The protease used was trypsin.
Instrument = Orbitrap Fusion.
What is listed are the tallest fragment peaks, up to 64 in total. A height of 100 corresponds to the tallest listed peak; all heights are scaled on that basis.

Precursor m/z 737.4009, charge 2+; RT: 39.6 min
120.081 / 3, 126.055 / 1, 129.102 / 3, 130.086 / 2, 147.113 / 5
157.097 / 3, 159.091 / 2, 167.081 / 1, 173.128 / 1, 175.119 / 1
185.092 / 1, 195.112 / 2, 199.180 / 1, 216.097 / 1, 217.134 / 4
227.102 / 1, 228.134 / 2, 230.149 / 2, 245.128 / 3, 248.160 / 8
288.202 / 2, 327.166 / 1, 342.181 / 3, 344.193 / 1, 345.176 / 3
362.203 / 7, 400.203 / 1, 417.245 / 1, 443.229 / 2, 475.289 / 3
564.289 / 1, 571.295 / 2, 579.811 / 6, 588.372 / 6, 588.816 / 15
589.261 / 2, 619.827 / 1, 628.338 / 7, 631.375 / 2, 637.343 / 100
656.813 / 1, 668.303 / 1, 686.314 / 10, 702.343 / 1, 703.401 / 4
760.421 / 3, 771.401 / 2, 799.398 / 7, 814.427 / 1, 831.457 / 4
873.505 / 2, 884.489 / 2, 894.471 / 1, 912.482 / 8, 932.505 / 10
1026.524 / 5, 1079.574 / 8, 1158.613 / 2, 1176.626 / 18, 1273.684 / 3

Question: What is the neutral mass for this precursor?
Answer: The m/z less the proton mass (1.00728), all multiplied by 2, is 1472.787 Da.

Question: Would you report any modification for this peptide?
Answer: No reportable modification.

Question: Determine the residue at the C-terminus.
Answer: K = lysine.

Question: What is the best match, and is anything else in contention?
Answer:
1. LSPPFTQDLLNTK (almost certain)

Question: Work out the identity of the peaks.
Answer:
mz,ion
147.113,y1
248.160,y2
362.203,y3
475.289,y4
588.372,y5
703.401,y6
831.457,y7
932.505,y8
1079.574,y9
1176.626,y10
588.816,y10++
1273.684,y11
637.343,y11++
771.401,b7
129.102,y1-H2O
130.086,y1-NH3
230.149,y2-H2O
344.193,y3-H2O
345.176,y3-NH3
814.427,y7-NH3
1158.613,y10-H2O
579.811,y10-H2O++
628.338,y11-H2O++
173.128,a2
157.097,internal-SP-CO
167.081,internal-SP-H2O
185.092,internal-SP
195.112,internal-PP
216.097,internal-NT
217.134,internal-PF-CO
228.134,internal-LN
245.128,internal-PF
342.181,internal-PPF
443.229,internal-PPFT
589.261,internal-PFTQD
686.314,internal-PPFTQD
702.343,internal-PFTQDL
120.081,imm F

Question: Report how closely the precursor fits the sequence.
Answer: Error -0.2 ppm vs. calculated m/z 737.4010.

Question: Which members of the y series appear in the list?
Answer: y1, y2, y3, y4, y5, y6, y7, y8, y9, y10 and y11.